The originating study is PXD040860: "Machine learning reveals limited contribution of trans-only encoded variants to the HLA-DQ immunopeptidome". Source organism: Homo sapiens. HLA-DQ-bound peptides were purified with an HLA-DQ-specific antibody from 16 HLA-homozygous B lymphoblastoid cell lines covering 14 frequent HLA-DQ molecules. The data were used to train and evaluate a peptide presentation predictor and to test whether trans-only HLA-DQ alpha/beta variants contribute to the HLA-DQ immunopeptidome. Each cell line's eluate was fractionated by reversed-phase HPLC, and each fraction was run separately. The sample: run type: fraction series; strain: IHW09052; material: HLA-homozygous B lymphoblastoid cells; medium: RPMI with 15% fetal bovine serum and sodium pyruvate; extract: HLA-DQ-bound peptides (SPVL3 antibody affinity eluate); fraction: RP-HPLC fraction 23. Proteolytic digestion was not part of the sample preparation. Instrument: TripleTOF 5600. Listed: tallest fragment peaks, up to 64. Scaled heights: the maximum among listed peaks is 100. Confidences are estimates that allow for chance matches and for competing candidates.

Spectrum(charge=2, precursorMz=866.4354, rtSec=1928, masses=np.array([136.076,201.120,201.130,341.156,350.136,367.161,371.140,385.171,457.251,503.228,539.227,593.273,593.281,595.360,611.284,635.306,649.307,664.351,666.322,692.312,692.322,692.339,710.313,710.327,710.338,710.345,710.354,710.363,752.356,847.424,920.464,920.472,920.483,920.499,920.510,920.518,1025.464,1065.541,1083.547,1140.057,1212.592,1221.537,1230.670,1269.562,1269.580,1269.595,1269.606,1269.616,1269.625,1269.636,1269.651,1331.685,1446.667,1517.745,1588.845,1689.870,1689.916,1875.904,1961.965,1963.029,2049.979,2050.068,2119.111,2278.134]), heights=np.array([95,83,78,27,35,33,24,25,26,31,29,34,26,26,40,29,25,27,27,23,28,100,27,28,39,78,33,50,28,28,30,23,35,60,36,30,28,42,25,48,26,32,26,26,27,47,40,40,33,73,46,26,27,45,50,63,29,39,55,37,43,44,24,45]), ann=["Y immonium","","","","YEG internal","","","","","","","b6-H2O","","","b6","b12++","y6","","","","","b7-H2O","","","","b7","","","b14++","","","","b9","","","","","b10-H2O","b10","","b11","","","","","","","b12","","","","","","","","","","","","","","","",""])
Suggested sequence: DGVTHTVPIYEGYALP, 90%
Modifications: none
Elemental formula: C80H118N18O25
Explained intensity: 25%
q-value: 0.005
Stretches of unproven order: D1-T6, P8-I9, Y13-A14, L15-P16